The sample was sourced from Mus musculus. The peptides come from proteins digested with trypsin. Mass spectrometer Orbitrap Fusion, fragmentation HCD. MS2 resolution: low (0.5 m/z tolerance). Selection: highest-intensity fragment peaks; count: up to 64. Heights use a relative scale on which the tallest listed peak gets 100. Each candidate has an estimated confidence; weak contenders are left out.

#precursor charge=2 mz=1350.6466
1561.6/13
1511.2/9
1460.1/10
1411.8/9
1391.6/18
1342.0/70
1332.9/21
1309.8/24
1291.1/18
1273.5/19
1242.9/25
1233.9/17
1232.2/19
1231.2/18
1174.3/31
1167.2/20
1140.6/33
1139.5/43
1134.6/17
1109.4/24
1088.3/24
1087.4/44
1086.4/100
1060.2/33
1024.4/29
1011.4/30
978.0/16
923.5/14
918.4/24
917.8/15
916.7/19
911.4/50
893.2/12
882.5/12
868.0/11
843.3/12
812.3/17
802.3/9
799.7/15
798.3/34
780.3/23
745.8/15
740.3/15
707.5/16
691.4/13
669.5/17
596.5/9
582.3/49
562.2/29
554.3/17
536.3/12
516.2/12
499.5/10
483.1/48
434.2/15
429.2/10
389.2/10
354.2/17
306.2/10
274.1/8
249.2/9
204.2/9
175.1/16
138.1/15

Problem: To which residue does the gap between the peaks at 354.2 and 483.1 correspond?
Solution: The distance between the peaks is 128.9, which fits the residue mass of glutamate (E), 129.0.

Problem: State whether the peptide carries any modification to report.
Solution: No, there is none to report.

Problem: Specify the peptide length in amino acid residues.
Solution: Residue count: 23.

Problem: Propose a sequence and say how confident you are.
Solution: SEHEVSEIIDGLSEQENLEKQMR (prob. 99%)

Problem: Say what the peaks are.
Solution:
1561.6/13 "y13"
1511.2/9 "unassigned"
1460.1/10 "unassigned"
1411.8/9 "unassigned"
1391.6/18 "y11"
1342.0/70 "p-H2O^2"
1332.9/21 "unassigned"
1309.8/24 "unassigned"
1291.1/18 "unassigned"
1273.5/19 "unassigned"
1242.9/25 "y21^2"
1233.9/17 "unassigned"
1232.2/19 "unassigned"
1231.2/18 "unassigned"
1174.3/31 "y20^2"
1167.2/20 "unassigned"
1140.6/33 "b10+i"
1139.5/43 "b10"
1134.6/17 "unassigned"
1109.4/24 "y19^2"
1088.3/24 "unassigned"
1087.4/44 "unassigned"
1086.4/100 "unassigned"
1060.2/33 "y18^2"
1024.4/29 "b9"
1011.4/30 "unassigned"
978.0/16 "unassigned"
923.5/14 "unassigned"
918.4/24 "y7"
917.8/15 "unassigned"
916.7/19 "unassigned"
911.4/50 "b8"
893.2/12 "unassigned"
882.5/12 "unassigned"
868.0/11 "unassigned"
843.3/12 "unassigned"
812.3/17 "unassigned"
802.3/9 "unassigned"
799.7/15 "unassigned"
798.3/34 "b7"
780.3/23 "b7-H2O"
745.8/15 "unassigned"
740.3/15 "unassigned"
707.5/16 "unassigned"
691.4/13 "y5"
669.5/17 "unassigned"
596.5/9 "unassigned"
582.3/49 "b5"
562.2/29 "y4"
554.3/17 "a5"
536.3/12 "unassigned"
516.2/12 "unassigned"
499.5/10 "unassigned"
483.1/48 "b4"
434.2/15 "y3"
429.2/10 "unassigned"
389.2/10 "unassigned"
354.2/17 "b3"
306.2/10 "y2"
274.1/8 "unassigned"
249.2/9 "unassigned"
204.2/9 "unassigned"
175.1/16 "y1"
138.1/15 "unassigned"

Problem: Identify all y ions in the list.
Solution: y1, y2, y3, y4, y5, y7, y11, y13, y18, y19, y20 and y21.

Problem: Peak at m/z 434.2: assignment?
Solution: The signal at m/z 434.2 corresponds to y3, namely the last 3 residues (QMR), charge 1+.